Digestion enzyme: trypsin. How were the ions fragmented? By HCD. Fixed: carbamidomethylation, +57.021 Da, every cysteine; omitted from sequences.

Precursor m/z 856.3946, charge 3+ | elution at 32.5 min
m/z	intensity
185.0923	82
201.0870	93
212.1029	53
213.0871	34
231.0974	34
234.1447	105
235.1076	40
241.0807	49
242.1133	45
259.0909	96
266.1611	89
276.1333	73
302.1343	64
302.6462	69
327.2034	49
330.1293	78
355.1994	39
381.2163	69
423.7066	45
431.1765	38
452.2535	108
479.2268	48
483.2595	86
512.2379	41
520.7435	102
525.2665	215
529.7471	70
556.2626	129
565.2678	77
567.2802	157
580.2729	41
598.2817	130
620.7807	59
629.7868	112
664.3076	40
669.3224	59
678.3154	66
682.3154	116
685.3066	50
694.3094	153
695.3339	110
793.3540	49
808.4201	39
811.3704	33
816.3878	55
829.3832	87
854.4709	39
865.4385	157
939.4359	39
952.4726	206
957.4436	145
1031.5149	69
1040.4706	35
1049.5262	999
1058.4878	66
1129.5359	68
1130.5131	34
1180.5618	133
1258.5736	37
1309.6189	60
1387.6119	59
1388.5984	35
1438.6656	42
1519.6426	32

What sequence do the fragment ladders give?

Charge 3+ and m/z 856.3946 put the neutral mass of the precursor at 2566.162 Da.

y ions in order from the C-terminus, measured from water plus a proton (19.018):
y2 234.1447: +215.1269 = a gap, perhaps K + S
y3 381.2163: +147.0716 = F
y4 452.2535: +71.0372 = A
y6 695.3339: +243.0804 = a gap, perhaps D + Q, or E + N
y7 808.4201: +113.0862 = L/I
y8 865.4385: +57.0184 = G
y9 952.4726: +87.0341 = S
y10 1049.5262: +97.0536 = P
y11 1180.5618: +131.0356 = M
y12 1309.6189: +129.0571 = E
y13 1438.6656: +129.0467 = E
Last y -> MH+ (whole peptide): 1128.50 = an unread stretch

b-ion series, N-terminus onward, starting at 1.007 (a proton):
b2 266.1611: +265.1538 = a gap, perhaps H + K
b ion 567.2802: +301.1191 = a gap, perhaps D + W
b ion 682.3154: +115.0352 = D
b ion 829.3832: +147.0678 = F
b ion 957.4436: +128.0604 = Q
b ion 1058.4878: +101.0442 = T
b ion 1129.5359: +71.0481 = A
b ion 1258.5736: +129.0377 = E
b ion 1387.6119: +129.0383 = E

What the steps support is [gap 265.1538][gap 301.1191]DFQTAEEMPSGL[gap 243.0804]AF[gap 215.1269]; they leave the rest open. Each L may be isoleucine.

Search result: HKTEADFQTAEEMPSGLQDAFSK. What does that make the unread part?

- HK: calculated 265.154, observed 265.1538
- TEA: calculated 301.127, observed 301.1191
- QD: calculated 243.086, observed 243.0804
- SK: calculated 215.127, observed 215.1269
Calculated mass 2566.165 Da; observed 2566.162 Da.

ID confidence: high, 99%
Peak assignments: 185.0923 = PS internal, 201.0870 = EA internal, 213.0871 = TE-H2O internal, 231.0974 = TE internal, 234.1447 = y_2, 235.1076 = FS internal, 241.0807 = EE-H2O internal, 242.1133 = PSG internal, 259.0909 = EE internal, 266.1611 = b_2, 276.1333 = FQ internal, 302.1343 = TEA internal, 330.1293 = AEE internal, 355.1994 = PSGL internal, 381.2163 = y_3, 431.1765 = TAEE internal, 452.2535 = y_4, 479.2268 = b_8²⁺, 483.2595 = PSGLQ internal, 520.7435 = b_9-H2O²⁺, 525.2665 = y_10²⁺, 529.7471 = b_9²⁺, 556.2626 = b_10-H2O²⁺, 565.2678 = b_10²⁺, 567.2802 = b_5, 598.2817 = PSGLQD internal, 620.7807 = b_11-H2O²⁺, 629.7868 = b_11²⁺, 664.3076 = b_6-H2O, 678.3154 = y_6-NH3, 682.3154 = b_6, 685.3066 = b_12-H2O²⁺, 694.3094 = b_12²⁺, 695.3339 = y_6, 808.4201 = y_7, 811.3704 = b_7-H2O, 829.3832 = b_7, 865.4385 = y_8, 939.4359 = b_8-H2O, 952.4726 = y_9, 957.4436 = b_8, 1031.5149 = y_10-H2O, 1040.4706 = b_9-H2O, 1049.5262 = y_10, 1058.4878 = b_9, 1129.5359 = b_10, 1180.5618 = y_11, 1258.5736 = b_11, 1309.6189 = y_12, 1387.6119 = b_12, 1438.6656 = y_13